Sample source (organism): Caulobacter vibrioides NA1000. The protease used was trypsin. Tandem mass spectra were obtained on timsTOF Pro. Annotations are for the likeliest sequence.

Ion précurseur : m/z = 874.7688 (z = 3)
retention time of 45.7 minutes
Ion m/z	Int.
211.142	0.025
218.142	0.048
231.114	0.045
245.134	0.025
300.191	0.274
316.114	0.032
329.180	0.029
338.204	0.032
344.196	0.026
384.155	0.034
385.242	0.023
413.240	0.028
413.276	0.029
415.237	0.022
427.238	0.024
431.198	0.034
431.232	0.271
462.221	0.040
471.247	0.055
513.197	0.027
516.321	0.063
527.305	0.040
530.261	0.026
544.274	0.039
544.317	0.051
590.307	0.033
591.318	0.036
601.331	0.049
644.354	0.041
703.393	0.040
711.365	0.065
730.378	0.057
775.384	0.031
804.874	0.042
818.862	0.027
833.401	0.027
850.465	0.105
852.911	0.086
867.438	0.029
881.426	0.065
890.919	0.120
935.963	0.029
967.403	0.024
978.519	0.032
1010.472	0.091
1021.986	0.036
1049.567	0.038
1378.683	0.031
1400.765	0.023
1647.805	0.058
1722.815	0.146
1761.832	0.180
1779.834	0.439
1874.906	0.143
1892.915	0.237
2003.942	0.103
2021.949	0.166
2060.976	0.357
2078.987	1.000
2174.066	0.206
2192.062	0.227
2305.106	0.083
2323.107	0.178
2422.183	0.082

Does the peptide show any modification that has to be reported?
No, there is none to report.

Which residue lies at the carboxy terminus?
Lysine, i.e. K.

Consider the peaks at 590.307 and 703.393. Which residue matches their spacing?
A difference of 113.086 is observed; it matches leucine or isoleucine (L/I), residue mass 113.084.

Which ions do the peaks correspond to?
m/z 462.221: y4+
m/z 590.307: y5+ +K
m/z 703.393: y6+ +L
m/z 850.465: y7+ +F
m/z 978.519: y8+ +Q
m/z 1049.567: y9+ +A
m/z 1378.683: y12+ +EEA
m/z 833.401: y15++ +SAE
m/z 1722.815: y16+ +G
m/z 1779.834: y17+ +G
m/z 1892.915: y18+ +I
m/z 2021.949: y19+ +E
m/z 2078.987: y20+ +G
m/z 2192.062: y21+ +I
m/z 2323.107: y22+ +M
m/z 2422.183: y23+ +V
m/z 300.191: b3+ +SIV
m/z 431.232: b4+ +M
m/z 544.317: b5+ +I
m/z 601.331: b6+ +G
m/z 730.378: b7+ +E
m/z 329.180: y3-H2O+
m/z 1647.805: y15-H2O+
m/z 852.911: y16-H2O++
m/z 1761.832: y17-H2O+
m/z 881.426: y17-H2O++
m/z 1874.906: y18-H2O+
m/z 2003.942: y19-H2O+
m/z 2060.976: y20-H2O+
m/z 2174.066: y21-H2O+
m/z 2305.106: y22-H2O+
m/z 516.321: a5+
m/z 231.114: int(VM)
m/z 316.114: int(DEA)
m/z 344.196: int(IVM)
m/z 413.240: int(IGEI)
m/z 431.198: int(MIGE)

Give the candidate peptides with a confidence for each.
SIVMIGEIGGSAEEEAAQFLKDEAK (prob. 0.99)